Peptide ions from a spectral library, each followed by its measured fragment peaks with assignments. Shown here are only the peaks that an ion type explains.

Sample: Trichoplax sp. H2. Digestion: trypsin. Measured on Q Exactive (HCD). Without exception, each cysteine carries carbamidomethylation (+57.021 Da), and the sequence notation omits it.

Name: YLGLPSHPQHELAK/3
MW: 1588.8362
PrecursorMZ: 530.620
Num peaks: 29
74.061 2 y_1++
84.045 10 imm E-H2O
84.081 16 imm K-NH3
86.097 100 imm L/I
101.071 10 imm Q
102.055 9 imm E
110.071 31 imm H
129.102 23 y_1-H2O
130.087 8 y_1-NH3
136.076 68 imm Y
143.118 10 internal LG-CO
147.113 15 y_1
157.133 2 internal LA-CO
171.113 2 internal LG
185.092 2 internal PS
185.128 2 internal LA
201.123 2 y_2-NH3
218.150 5 y_2
249.159 33 a_2
277.154 8 b_2
304.139 4 internal PSH-H2O
322.149 3 internal PSH
334.176 6 b_3
380.192 2 internal HEL
480.254 2 y_8++
526.304 1 b_5-H2O
572.300 14 y_10++
657.348 9 y_12++
822.446 11 y_7
Confidence: almost certain, 99%

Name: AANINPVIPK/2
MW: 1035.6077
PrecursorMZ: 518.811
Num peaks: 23
72.081 12 imm V
84.081 22 imm K-NH3
86.097 100 imm L/I
87.056 26 imm N
115.087 20 a_2
129.102 31 y_1-H2O
130.086 10 y_1-NH3
143.081 23 b_2
147.113 22 y_1
226.154 7 y_2-H2O
244.165 43 y_2
257.124 19 b_3
310.213 5 internal PVI
311.171 12 internal NPV
325.187 2 internal INP
342.213 7 a_4
357.249 6 y_3
370.207 2 b_4
424.257 14 internal INPV
553.369 20 y_5
667.415 14 y_6
776.435 2 b_8-NH3
780.495 5 y_7
Confidence: almost certain, 99%

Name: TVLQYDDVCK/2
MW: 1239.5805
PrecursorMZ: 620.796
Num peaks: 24
86.097 41 imm L/I
101.071 10 imm Q
129.102 16 y_1-H2O
130.087 5 y_1-NH3
133.043 4 imm C(cam)
136.075 6 imm Y
147.112 11 y_1
173.128 100 a_2
201.123 52 b_2
214.155 1 internal LQ-CO
242.149 18 internal LQ
289.132 3 y_2-H2O
290.116 2 y_2-NH3
307.143 20 y_2
314.207 5 b_3
406.210 6 y_3
455.191 4 y_7-H2O++
521.238 5 y_4
636.265 5 y_5
799.328 32 y_6
909.368 3 y_7-H2O
910.362 10 y_7-NH3
927.384 7 y_7
1040.471 18 y_8
Confidence: almost certain, 99%

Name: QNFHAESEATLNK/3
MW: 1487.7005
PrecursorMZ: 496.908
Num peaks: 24
74.061 25 y_1++
84.045 69 imm E-H2O
84.081 45 imm K-NH3
86.097 100 imm L/I
87.056 5 imm N
101.071 73 a_1
101.108 3 imm K
102.055 34 imm E
110.072 33 imm H
120.081 16 imm F
129.102 72 y_1-H2O
130.086 24 y_1-NH3
147.112 40 y_1
225.098 3 b_2-H2O
244.129 5 y_2-NH3
255.114 5 b_4-H2O++
261.154 24 y_2
374.238 4 y_3
381.698 3 y_7++
475.286 14 y_4
510.214 12 b_4-NH3
546.325 12 y_5
550.274 4 y_10++
581.241 4 b_5-NH3
Confidence: almost certain, 99%

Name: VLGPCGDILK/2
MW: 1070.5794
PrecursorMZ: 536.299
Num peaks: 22
84.081 22 imm K-NH3
86.097 100 imm L/I
88.039 6 imm D
129.102 30 y_1-H2O
130.086 14 y_1-NH3
133.043 2 imm C(cam)
147.113 39 y_1
185.165 63 a_2
213.159 16 b_2
242.186 2 a_3
260.196 3 y_2
270.181 2 b_3
315.109 3 internal GPC
373.277 2 y_3
401.710 19 y_7++
430.135 2 internal PCGD
430.218 9 y_8++
478.248 2 y_9-NH3++
545.328 9 y_5
705.358 12 y_6
802.406 3 y_7
859.433 32 y_8
Confidence: almost certain, 99%